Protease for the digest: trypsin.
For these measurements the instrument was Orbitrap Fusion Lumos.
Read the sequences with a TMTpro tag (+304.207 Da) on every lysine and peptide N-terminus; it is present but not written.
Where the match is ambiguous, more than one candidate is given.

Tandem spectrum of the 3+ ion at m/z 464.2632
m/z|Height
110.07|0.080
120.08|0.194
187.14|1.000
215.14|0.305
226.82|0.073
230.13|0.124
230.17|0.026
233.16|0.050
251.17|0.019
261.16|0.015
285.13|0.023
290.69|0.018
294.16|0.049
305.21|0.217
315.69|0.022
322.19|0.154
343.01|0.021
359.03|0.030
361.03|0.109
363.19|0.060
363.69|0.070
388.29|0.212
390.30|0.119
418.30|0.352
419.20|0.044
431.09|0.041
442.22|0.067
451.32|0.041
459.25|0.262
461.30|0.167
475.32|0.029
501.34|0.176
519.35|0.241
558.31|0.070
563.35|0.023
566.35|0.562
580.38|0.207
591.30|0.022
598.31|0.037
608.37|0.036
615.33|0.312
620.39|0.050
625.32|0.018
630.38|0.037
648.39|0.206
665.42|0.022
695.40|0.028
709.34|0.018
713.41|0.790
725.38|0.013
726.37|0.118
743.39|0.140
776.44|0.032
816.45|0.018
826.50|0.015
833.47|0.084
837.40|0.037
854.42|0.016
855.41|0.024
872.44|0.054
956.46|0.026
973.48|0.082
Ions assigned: 322.19 is y(2)+ +FR, 459.25 is y(3)+ +H, 230.13 is y(3)++, 558.31 is y(4)+ +V, 615.33 is y(5)+ +G, 743.39 is y(6)+ +Q, 872.44 is y(7)+ +E, 973.48 is y(8)+ +T, 418.30 is b(1)+ +I, 519.35 is b(2)+ +T, 648.39 is b(3)+ +E, 776.44 is b(4)+ +Q, 833.47 is b(5)+ +G, 442.22 is y(3)-NH3+, 598.31 is y(5)-NH3+, 726.37 is y(6)-NH3+, 363.69 is y(6)-NH3++, 854.42 is y(7)-H2O+, 855.41 is y(7)-NH3+, 956.46 is y(8)-NH3+, 501.34 is b(2)-H2O+, 630.38 is b(3)-H2O+, 816.45 is b(5)-NH3+, 390.30 is a(1)+, 620.39 is a(3)+, 285.13 is HF internal, 294.16 is GVH internal, 110.07 is Imm-H, 120.08 is Imm-F, 305.21 is intact tag
Top candidate: ITEQGVHFR (firm, 99%)
Modifications: only the fixed ones
Chemical formula: C56[13C]7H100N16[15N]2O17
Monoisotopic mass: 1389.7689 Da
Intensity explained: 46%
Residues whose order the peaks leave open: F8-R9